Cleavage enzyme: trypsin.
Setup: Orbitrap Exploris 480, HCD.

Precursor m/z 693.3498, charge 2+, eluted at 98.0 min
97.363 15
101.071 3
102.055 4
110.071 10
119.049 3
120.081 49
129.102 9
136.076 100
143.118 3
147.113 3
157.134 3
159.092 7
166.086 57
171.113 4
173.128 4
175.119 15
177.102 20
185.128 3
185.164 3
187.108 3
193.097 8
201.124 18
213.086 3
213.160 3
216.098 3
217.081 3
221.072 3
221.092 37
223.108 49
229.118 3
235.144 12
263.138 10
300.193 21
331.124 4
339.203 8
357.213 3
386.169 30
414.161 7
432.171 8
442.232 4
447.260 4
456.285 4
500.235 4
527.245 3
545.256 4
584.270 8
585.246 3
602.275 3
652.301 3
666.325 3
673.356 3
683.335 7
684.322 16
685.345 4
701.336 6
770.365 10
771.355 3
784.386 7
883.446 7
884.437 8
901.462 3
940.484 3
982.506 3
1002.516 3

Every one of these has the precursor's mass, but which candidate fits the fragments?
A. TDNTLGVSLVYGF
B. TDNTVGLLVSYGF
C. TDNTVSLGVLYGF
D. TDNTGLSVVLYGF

The peptide is TDNTLGVSLVYGF (A). Series b and y, matched ions: 11 for A, 8 for B, 6 for C and 7 for D.

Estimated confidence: 0.99
Matched peaks: 136.076 imm Y, 166.086 y1, 120.081 imm F, 223.108 y2, 221.092 internal-YG, 386.169 y3, 300.193 internal-VSL, 201.124 internal-SL, 684.322 b7-NH3, 235.144 internal-VY-CO, 770.365 b8-H2O, 263.138 internal-VY, 193.097 internal-YG-CO, 584.270 b6-H2O, 432.171 b4, 884.437 b9-NH3, 883.446 b9-H2O, 414.161 b4-H2O, 683.335 b7-H2O, 701.336 b7, 173.128 internal-SL-CO, 685.345 y6, 331.124 b3, 545.256 b5, 171.113 internal-LG, 213.160 internal-LV, 187.108 internal-VS, 901.462 b9, 602.275 b6, 357.213 internal-LGVS, 585.246 b6-NH3, 217.081 b2, 185.164 internal-LV-CO, 216.098 internal-NT, 527.245 b5-H2O, 771.355 b8-NH3, 982.506 b10-H2O, 143.118 internal-LG-CO